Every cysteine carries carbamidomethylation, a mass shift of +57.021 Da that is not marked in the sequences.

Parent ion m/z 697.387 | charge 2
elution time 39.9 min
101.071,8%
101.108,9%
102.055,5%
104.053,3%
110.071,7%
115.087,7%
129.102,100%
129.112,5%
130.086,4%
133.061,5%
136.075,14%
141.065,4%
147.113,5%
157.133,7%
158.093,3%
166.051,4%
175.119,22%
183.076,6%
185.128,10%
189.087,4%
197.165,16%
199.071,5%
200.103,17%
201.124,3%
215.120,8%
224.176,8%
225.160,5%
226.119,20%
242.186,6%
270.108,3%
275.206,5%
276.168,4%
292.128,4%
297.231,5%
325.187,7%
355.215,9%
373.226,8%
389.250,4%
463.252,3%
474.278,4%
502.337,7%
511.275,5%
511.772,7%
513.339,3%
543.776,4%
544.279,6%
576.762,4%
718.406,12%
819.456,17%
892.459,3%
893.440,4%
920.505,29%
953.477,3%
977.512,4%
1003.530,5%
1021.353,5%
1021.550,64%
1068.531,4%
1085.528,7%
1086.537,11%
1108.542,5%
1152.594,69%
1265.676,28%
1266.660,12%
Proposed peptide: KLMTTTSELITR - firm
Molecular formula: C59H108N16O20S
Calculated monoisotopic mass: 1392.7647 Da
Explained intensity: 47%
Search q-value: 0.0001
Precursor neutral mass: 1392.759 Da
Order taken from the database: S7-E8
Peak identities: a1 = 101.108, immonium E = 102.055, immonium M = 104.053, immonium R = 129.112, y1-NH3 = 158.093, y1 = 175.119, internal TS = 189.087, b2-H2O = 224.176, b2-NH3 = 225.160, b2 = 242.186, y2 = 276.168, b3-H2O = 355.215, b3 = 373.226, y3 = 389.250, b4 = 474.278, y4 = 502.337, y9++ = 511.275, y6 = 718.406, y7 = 819.456, y8 = 920.505, y9 = 1021.550, y10 = 1152.594, y11 = 1265.676

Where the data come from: Proteolysis was carried out with trypsin. Note that the data were acquired on Q Exactive with HCD fragmentation.